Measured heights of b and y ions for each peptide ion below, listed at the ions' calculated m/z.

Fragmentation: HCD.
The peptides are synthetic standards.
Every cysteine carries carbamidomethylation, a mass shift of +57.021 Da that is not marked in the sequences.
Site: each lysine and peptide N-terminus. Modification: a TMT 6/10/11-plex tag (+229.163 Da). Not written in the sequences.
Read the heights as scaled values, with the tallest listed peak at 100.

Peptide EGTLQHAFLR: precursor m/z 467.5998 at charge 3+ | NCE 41
> 175.119 42.0 y1
> 288.203 9.0 y2
> 322.187 9.0 y5++
> 359.213 16.0 b1
> 416.234 29.0 b2
> 435.271 24.0 y3
> 448.245 3.0 b6++
> 483.764 1.0 b7++
> 506.309 60.0 y4
> 517.282 100.0 b3
> 630.366 31.0 b4
> 643.367 27.0 y5
> 758.425 21.0 b5
> 771.426 6.0 y6
> 884.510 2.0 y7
> 1042.579 1.0 y9

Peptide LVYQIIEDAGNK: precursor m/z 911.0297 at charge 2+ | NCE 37
> 343.254 100.0 b1
> 376.276 29.0 y1
> 442.323 85.0 b2
> 490.319 13.0 y2
> 547.340 33.0 y3
> 605.386 42.0 b3
> 618.377 81.0 y4
> 733.445 88.0 b4
> 846.529 45.0 b5
> 862.447 36.0 y6
> 959.613 21.0 b6
> 975.531 42.0 y7
> 1088.615 32.0 y8
> 1203.682 23.0 b8
> 1216.673 13.0 y9
> 1274.719 6.0 b9
> 1331.741 3.0 b10
> 1379.737 23.0 y10
> 1445.784 3.0 b11
> 1478.805 11.0 y11

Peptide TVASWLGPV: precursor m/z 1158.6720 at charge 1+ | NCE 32
> 331.218 20.0 b1
> 430.286 62.0 b2
> 501.323 56.0 b3
> 588.355 100.0 b4
> 774.435 92.0 b5
> 828.461 9.0 y8
> 887.519 100.0 b6
> 944.540 57.0 b7

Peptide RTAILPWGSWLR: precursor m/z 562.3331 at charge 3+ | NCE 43
> 175.119 95.0 y1
> 193.639 10.0 b1++
> 244.163 28.0 b2++
> 279.682 98.0 b3++
> 288.203 13.0 y2
> 336.224 74.0 b4++
> 386.271 11.0 b1
> 392.766 55.0 b5++
> 441.292 41.0 b6++
> 451.238 14.0 y7++
> 474.282 11.0 y3
> 487.319 7.0 b2
> 534.332 8.0 b7++
> 558.356 41.0 b3
> 561.314 14.0 y4
> 562.843 20.0 b8++
> 606.359 14.0 b9++
> 618.336 100.0 y5
> 650.364 5.0 y11++
> 671.440 61.0 b4
> 784.524 26.0 b5
> 804.415 74.0 y6
> 901.468 85.0 y7
> 1014.552 6.0 y8
> 1127.636 1.0 y9
> 1198.673 2.0 y10
> 1211.710 2.0 b9

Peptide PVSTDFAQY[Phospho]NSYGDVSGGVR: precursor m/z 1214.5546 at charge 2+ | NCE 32
> 175.119 35.0 y1
> 274.187 5.0 y2
> 327.223 6.0 b1
> 331.209 5.0 y3
> 388.230 13.0 y4
> 426.291 44.0 b2
> 475.262 17.0 y5
> 513.323 22.0 b3
> 574.331 78.0 y6
> 614.371 12.0 b4
> 689.358 6.0 y7
> 729.398 100.0 b5
> 746.379 6.0 y8
> 876.466 23.0 b6
> 947.504 26.0 b7
> 1075.562 28.0 b8
> 1110.517 13.0 y11
> 1318.592 9.0 b9
> 1353.547 14.0 y12
> 1432.635 7.0 b10
> 1552.643 9.0 y14
> 1699.711 22.0 y15

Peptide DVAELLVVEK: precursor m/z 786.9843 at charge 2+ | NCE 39
> 345.197 90.0 b1
> 376.276 57.0 y1
> 444.266 42.0 b2
> 505.318 44.0 y2
> 515.303 42.0 b3
> 604.387 48.0 y3
> 644.345 100.0 b4
> 703.455 36.0 y4
> 757.429 83.0 b5
> 816.539 25.0 y5
> 870.513 66.0 b6
> 929.623 15.0 y6
> 969.582 32.0 b7
> 1058.666 7.0 y7
> 1068.650 11.0 b8
> 1129.703 11.0 y8
> 1197.693 5.0 b9
> 1228.771 5.0 y9